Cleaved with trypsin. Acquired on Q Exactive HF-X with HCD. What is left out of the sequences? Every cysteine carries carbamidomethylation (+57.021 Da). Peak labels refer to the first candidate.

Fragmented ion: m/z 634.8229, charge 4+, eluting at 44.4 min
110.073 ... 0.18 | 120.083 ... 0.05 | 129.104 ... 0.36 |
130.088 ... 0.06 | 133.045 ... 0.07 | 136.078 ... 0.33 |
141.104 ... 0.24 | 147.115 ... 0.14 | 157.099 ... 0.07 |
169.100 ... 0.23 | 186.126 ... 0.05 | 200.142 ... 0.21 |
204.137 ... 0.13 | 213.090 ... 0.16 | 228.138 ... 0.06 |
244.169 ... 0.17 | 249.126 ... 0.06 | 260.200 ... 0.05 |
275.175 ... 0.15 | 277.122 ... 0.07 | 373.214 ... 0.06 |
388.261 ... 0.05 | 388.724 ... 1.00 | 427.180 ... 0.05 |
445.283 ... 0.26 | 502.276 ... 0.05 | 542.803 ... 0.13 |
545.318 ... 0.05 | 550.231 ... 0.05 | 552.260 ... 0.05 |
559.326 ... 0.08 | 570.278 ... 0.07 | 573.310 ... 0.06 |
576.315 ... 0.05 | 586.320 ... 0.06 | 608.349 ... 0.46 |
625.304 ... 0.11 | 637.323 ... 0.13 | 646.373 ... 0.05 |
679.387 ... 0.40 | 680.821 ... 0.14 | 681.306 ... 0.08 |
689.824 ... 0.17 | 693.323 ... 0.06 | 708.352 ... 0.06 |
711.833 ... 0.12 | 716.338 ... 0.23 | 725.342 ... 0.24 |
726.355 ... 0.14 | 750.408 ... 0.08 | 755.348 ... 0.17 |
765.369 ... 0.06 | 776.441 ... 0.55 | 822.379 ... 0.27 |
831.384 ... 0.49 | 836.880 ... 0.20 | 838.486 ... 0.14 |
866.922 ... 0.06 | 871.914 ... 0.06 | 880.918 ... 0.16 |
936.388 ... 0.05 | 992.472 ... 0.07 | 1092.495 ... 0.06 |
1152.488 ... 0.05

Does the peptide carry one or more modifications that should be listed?
No modification to report.

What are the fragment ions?
y8++ at 388.724, y8+ at 776.441, b16++ at 831.384, y6+ at 608.349, y7+ at 679.387, y1-H2O+ at 129.104, immonium Y at 136.078, b16-H2O++ at 822.379, y5+ at 445.283, int AP-CO at 141.104, b14++ at 725.342, b14-H2O++ at 716.338, int AP at 169.100, immonium H at 110.073, b13++ at 689.824, b17++ at 880.918, int PD at 213.090, y3+ at 275.175, y1+ at 147.115, b13-H2O++ at 680.821, y2+ at 204.137, b12++ at 625.304, b2+ at 277.122, b5+ at 570.278, int VG at 157.099, y1-NH3+ at 130.088, b7-H2O+ at 708.352, int PAYGLA at 573.310, b17-H2O++ at 871.914, a2+ at 249.126, b5-H2O+ at 552.260, int PAYGL at 502.276, y4+ at 388.261, immonium F at 120.083, y2-H2O+ at 186.126

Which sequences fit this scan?
EFVGHGVGPTMHEAPDVPAYGLAGK [99%]

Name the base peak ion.
m/z: 388.724 | Ion: y8++ | Description: the last 8 residues (PAYGLAGK), charge 2+

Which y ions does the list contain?
y1, y2, y3, y4, y5, y6, y7 and y8.

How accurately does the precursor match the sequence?
The calculated value is m/z 634.8127, and the resulting error is +16.1 ppm.

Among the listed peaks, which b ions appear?
b2, b5, b12, b13, b14, b16 and b17.